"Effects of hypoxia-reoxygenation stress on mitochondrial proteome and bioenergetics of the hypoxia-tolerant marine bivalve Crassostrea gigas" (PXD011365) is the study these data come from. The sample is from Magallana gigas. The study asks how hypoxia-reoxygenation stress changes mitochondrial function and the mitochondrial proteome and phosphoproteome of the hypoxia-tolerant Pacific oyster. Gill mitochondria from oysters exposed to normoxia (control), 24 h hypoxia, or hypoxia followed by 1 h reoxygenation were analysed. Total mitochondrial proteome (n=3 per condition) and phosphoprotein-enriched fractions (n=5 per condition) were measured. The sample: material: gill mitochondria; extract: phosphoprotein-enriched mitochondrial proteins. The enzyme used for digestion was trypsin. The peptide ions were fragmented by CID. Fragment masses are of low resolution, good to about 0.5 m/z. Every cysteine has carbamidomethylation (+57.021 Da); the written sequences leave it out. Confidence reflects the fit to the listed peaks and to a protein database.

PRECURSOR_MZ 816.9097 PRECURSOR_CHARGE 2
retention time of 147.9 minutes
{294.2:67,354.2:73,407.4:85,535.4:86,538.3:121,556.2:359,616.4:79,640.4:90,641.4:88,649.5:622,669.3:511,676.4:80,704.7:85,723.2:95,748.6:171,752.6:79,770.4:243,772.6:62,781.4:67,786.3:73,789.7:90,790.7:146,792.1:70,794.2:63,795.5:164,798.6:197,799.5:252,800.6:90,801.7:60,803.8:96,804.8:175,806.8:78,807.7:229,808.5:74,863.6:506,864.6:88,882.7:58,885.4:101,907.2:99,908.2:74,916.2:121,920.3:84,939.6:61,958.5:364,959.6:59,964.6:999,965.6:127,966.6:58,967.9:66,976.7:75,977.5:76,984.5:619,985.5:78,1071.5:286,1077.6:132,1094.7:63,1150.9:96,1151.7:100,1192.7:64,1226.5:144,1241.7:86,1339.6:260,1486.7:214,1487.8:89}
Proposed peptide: (-17.03)-QLESDITDVNQIFK
Probability: 0.99
Calculated mass: 1631.8043 Da; Cleavages seen: 11 of 13
Annotated peaks: 294.2: y2, 354.2: b3, 407.4: y3, 535.4: y4, 538.3: b5-H2O, 556.2: b5, 640.4: y11++, 649.5: y5, 669.3: b6, 748.6: y6, 770.4: b7, 863.6: y7, 864.6: y7 13C, 885.4: b8, 964.6: y8, 965.6: y8 13C, 984.5: b9, 985.5: b9 13C, 1077.6: y9, 1192.7: y10, 1226.5: b11, 1339.6: b12, 1486.7: b13, 1487.8: b13 13C